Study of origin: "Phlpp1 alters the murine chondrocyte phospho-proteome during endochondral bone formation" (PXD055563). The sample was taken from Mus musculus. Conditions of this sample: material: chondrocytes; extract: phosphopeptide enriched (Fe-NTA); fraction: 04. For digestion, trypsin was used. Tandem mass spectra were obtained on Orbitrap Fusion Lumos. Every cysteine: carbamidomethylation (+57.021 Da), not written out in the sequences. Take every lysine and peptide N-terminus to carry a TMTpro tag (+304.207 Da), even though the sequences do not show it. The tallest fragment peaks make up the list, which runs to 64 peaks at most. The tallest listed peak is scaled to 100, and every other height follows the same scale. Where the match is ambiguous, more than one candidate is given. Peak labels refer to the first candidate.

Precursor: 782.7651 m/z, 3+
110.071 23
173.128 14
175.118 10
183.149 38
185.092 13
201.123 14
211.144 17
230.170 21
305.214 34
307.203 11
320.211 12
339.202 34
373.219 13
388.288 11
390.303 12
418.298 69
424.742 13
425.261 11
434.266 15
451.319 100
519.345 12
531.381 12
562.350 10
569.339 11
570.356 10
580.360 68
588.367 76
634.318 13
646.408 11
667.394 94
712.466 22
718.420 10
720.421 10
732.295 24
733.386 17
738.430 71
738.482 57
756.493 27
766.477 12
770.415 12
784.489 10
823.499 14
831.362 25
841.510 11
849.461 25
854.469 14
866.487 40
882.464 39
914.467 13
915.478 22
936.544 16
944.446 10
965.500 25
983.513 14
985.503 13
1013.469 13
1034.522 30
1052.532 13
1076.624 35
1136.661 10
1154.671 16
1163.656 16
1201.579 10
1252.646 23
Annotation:
451.319 y1
580.360 y2
667.394 y3
738.430 y4
866.487 y5
1076.624 y7
1163.656 y8
914.467 y14²⁺
418.298 b1
519.345 b2
882.464 b5
983.513 b6
562.350 y2-H2O
720.421 y4-H2O
849.461 y5-NH3
424.742 y5-H2O²⁺
588.367 b3-H3PO4
784.489 b5-H3PO4
965.500 b6-H2O
1052.532 b7-H2O
1252.646 b9-H2O
390.303 a1
854.469 a5
173.128 internal-VT-CO
183.149 internal-PI-CO
185.092 internal-SP
201.123 internal-VT
211.144 internal-PI
339.202 internal-PIQ
305.214 tag ion
Candidate peptides:
1. LTS[Phospho]PVTSISPIQASEK (almost certain, 99%)
Calculated monoisotopic mass: 2345.2740 Da
Error: -0.2 ppm
Intensity explained: 64%
Taxon: Mus musculus
Precursor neutral mass: 2345.273 Da